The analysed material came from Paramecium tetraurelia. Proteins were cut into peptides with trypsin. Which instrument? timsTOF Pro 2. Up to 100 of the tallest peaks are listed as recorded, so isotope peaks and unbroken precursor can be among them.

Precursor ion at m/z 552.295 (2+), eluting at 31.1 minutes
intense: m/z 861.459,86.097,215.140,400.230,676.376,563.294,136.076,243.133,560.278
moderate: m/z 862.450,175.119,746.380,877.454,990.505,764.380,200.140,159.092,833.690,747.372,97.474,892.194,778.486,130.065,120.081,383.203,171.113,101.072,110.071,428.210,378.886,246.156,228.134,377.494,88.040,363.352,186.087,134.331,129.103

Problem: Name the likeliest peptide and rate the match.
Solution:
  LEGQLYPQR - 0.99

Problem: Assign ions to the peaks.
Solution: 861.459: y(7), 86.097: immonium L/I, 215.140: a(2), 400.230: y(3), 676.376: y(5), 563.294: y(4), 136.076: immonium Y, 243.133: b(2), 175.119: y(1), 990.505: y(8), 383.203: y(3)-17, 101.072: immonium Q, 428.210: b(4), 186.087: int(GQ)

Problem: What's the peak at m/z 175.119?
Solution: The signal at m/z 175.119 is annotated y(1): the last residue (R), charge 1+.

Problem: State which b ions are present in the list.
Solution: b2 and b4.